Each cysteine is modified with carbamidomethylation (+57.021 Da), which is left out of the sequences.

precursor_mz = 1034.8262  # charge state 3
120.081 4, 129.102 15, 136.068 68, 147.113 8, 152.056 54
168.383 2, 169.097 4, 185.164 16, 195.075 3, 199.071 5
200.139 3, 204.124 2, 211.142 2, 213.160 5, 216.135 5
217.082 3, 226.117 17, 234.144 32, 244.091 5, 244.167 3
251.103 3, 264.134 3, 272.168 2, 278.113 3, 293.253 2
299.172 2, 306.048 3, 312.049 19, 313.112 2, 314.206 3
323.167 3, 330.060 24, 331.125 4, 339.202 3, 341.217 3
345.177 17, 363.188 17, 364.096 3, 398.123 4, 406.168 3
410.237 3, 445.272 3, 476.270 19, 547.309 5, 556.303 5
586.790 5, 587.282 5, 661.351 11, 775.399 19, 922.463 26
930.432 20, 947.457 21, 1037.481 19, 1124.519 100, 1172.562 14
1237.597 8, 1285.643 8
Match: VITNQYNNPAGLYSSENISN(deam)FNNALESK, probability 99%
Modifications: deamidation on N20; Formula: C134H204N36O49; Calculated monoisotopic mass: 3101.4578 Da; Matched intensity: 68%; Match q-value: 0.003; Neutral mass: 3101.457 Da; Order taken from the database: V1-I2, N4-Q5, Y6-N8, P9-G11, Y13-N17
Peak identities:
1124.52,y10
234.14,y2
922.46,y8
947.46,b8
930.43,b8-NH3
476.27,y4
775.40,y7
1037.48,y9
226.12,int(PAG)
363.19,y3
345.18,y3-H2O
185.16,a2
129.10,y1-H2O
1172.56,b11
661.35,y6
1237.60,y11
1285.64,b12
147.11,y1
199.07,int(SE-H2O)
213.16,b2
547.31,y5
216.14,y2-H2O
556.30,b5
244.09,int(EN)
331.13,int(SEN)
169.10,int(PA)
120.08,F immonium
406.17,int(NQY)
339.20,int(PAGL)
217.08,int(SE)
410.24,b4-H2O
278.11,int(YN)
314.21,b3
251.10,int(YS)
313.11,int(SEN-H2O)
299.17,int(NAL)

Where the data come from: In terms of species, the sample is from Homo sapiens. The enzyme used for digestion was trypsin. The peptides were measured on Q Exactive Plus.